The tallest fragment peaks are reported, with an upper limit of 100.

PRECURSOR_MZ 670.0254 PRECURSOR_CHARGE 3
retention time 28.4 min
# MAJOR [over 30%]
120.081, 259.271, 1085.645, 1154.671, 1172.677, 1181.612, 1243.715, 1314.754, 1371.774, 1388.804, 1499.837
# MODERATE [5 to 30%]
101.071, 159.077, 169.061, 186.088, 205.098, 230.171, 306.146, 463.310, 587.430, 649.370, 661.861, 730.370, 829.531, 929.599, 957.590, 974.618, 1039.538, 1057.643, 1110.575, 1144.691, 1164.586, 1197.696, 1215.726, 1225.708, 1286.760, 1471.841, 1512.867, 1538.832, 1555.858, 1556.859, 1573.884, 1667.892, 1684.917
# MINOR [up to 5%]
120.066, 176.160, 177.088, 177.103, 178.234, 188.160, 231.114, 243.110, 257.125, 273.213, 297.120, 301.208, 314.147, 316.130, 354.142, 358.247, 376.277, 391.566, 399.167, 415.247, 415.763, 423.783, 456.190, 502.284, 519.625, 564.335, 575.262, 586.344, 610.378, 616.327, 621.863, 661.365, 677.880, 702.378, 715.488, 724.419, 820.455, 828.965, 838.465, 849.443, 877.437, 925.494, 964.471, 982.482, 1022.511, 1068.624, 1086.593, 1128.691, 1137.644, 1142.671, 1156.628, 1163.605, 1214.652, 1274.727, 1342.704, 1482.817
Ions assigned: imm. Q at 101.071, y1 at 120.066, imm. F at 120.081, y2-H2O at 159.077, y2 at 177.088, int FG-CO at 177.103, int GQ at 186.088, int FG at 205.098, intact tag at 230.171, int QN at 243.110, int QQ at 257.125, y3-H2O at 306.146, int QGQ at 314.147, b2 2+ at 358.247, b1 at 587.430, b8-NH3 2+ at 649.370, b9-NH3 2+ at 677.880, b2 at 715.488, b3 at 829.531, a4 at 929.599, b4 at 957.590, b5-NH3 at 1068.624, b5 at 1085.645, a6 at 1144.691, b6-H2O at 1154.671, b6 at 1172.677, a7 at 1215.726, b7-H2O at 1225.708, b7 at 1243.715, a8 at 1286.760, b8 at 1314.754, b9 at 1371.774, a10 at 1471.841, b10-NH3 at 1482.817, b10 at 1499.837, b11 at 1556.859, b12-NH3 at 1667.892, b12 at 1684.917
Matches:
* (tmt)-K(tmt)QNQQSAAGQGQFGT	confident, 99%
Modifications: a TMT 6/10/11-plex tag on the N-terminus and a TMT 6/10/11-plex tag on K1
Chemical formula: C79[13C]8H140N24[15N]2O28
Bonds covered: 14 of 14
Measured neutral mass: 2007.054 Da
Termini: one end was not made by the enzyme
Order not shown by the fragments: none

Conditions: organism=Bacillus subtilis PY79. Sample details: strain: PY79; material: mature spores; extract: high pH reversed-phase peptide fraction; fraction: 5. Protein digestion was performed with trypsin. The instrument in this experiment was Orbitrap Fusion.